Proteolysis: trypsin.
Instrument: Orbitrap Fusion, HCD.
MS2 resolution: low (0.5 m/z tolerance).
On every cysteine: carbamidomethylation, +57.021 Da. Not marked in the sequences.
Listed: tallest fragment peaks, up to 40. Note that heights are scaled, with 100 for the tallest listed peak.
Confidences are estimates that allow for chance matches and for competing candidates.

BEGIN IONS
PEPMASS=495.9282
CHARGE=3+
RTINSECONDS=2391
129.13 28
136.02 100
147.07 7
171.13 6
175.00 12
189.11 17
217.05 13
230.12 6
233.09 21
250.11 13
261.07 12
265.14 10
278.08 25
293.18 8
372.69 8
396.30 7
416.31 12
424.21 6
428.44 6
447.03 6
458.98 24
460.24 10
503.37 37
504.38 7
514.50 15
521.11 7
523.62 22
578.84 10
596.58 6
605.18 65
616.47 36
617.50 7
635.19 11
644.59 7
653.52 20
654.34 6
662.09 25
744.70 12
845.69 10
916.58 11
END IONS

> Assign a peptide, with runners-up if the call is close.
- YNYEATKLSIQR (99%)

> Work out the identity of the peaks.
y1 = 175.00, y3 = 416.31, y4 = 503.37, y5 = 616.47, y6 = 744.70, y6^2 = 372.69, y7 = 845.69, y8 = 916.58, y8^2 = 458.98, y9^2 = 523.62, y10^2 = 605.18, y11^2 = 662.09, b2 = 278.08, y9-H2O^2 = 514.50, b2-NH3 = 261.07, b3-NH3 = 424.21, a2 = 250.11, imm. Y = 136.02, y4 iso1 = 504.38, y5 iso1 = 617.50

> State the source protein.
5,6,7,8-tetrahydromethanopterin hydro-lyase (Mchl_2169, B7KXE2), residues 133 to 144.

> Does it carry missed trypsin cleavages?
Number missed: 1, directly after K7.

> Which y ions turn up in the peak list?
y1, y3, y4, y5, y6, y7, y8, y9, y10 and y11.

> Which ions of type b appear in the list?
b2.